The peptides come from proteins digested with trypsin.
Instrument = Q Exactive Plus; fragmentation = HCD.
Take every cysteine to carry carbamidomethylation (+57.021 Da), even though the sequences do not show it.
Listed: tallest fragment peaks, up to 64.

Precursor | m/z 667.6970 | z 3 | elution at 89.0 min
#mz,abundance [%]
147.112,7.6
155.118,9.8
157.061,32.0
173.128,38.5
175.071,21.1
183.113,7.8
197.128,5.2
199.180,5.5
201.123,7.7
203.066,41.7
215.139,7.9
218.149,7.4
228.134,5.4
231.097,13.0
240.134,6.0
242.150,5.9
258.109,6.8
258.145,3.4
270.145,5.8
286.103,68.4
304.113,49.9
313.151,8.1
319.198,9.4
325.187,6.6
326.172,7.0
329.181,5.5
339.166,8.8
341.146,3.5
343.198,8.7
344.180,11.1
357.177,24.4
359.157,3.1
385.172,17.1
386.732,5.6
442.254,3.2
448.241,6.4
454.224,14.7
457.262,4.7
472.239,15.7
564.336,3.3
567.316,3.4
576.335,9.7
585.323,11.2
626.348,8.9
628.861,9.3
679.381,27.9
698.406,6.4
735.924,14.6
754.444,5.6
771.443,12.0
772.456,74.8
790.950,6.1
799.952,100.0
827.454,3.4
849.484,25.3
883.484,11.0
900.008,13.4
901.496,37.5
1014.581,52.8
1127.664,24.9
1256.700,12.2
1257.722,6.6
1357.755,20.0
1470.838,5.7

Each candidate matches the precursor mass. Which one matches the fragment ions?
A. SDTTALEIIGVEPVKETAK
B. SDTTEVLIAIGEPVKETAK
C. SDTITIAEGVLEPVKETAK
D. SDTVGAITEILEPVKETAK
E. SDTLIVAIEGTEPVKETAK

Answer: D
Matches among the b and y ions: 12 for A, 12 for B, 13 for C, 23 for D and 12 for E.

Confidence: 99%
Annotated peaks: y1+ = 147.112; y2+ = 218.149; y3+ = 319.198; y4+ = 448.241; y5+ = 576.335; y7+ = 772.456; y7++ = 386.732; y8+ = 901.496; y9+ = 1014.581; y10+ = 1127.664; y10++ = 564.336; y11+ = 1256.700; y11++ = 628.861; y12+ = 1357.755; y12++ = 679.381; y13+ = 1470.838; y13++ = 735.924; y14++ = 771.443; y15++ = 799.952; y16++ = 849.484; y17++ = 900.008; b2+ = 203.066; b3+ = 304.113; y2-NH3+ = 201.123; y7-H2O+ = 754.444; y8-H2O+ = 883.484; y15-H2O++ = 790.950; b3-H2O+ = 286.103; b4-H2O+ = 385.172; a2+ = 175.071; internal PV = 197.128; internal IT = 215.139; internal VGA = 228.134; internal TE = 231.097; internal KE-H2O = 240.134; internal GAI = 242.150; internal KE = 258.145; internal EPV = 326.172; internal TVGA = 329.181; internal GAIT = 343.198; internal ITE = 344.180; internal ITEI = 457.262; internal PVKETA = 626.348